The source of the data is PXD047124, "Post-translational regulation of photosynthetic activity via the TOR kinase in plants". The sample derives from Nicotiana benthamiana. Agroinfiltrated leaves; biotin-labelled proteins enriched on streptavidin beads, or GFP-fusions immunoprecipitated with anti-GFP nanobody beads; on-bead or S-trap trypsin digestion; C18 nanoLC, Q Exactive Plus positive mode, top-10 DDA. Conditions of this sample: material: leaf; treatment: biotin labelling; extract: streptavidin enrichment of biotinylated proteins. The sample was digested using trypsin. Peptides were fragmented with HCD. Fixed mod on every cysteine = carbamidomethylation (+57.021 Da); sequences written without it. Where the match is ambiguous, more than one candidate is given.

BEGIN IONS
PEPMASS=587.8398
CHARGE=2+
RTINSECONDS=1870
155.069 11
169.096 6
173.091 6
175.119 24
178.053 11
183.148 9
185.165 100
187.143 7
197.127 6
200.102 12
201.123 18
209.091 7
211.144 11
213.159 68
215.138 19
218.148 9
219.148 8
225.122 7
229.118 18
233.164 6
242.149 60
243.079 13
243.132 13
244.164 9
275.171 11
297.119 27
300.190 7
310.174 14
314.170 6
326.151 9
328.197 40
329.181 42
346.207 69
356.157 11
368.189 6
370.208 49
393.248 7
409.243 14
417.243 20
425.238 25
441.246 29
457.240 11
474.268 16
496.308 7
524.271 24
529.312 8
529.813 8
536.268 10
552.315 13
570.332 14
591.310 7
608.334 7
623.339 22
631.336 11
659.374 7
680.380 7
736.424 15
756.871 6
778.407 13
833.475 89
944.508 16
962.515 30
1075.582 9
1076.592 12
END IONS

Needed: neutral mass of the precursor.
1173.665 Da [(m/z − 1.00728) × 2].

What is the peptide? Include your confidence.
VLEPLVDVYK
Estimated confidence: very high
Runners-up: none

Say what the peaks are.
185.165 -> a2 | 213.159 -> b2 | 310.174 -> y2 | 314.170 -> internal VDV | 409.243 -> y3 | 417.243 -> y7^2 | 425.238 -> internal PLVD | 524.271 -> y4 | 623.339 -> y5 | 736.424 -> y6 | 833.475 -> y7 | 944.508 -> y8-H2O | 962.515 -> y8

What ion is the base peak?
m/z 185.165 corresponds to a2, i.e. the first 2 residues (VL), charge 1+, minus CO.

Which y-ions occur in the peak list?
y2, y3, y4, y5, y6, y7 and y8.

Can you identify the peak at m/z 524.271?
The peak at m/z 524.271 comes from y4, that is, the last 4 residues (DVYK), charge 1+.

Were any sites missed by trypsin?
Count: 0.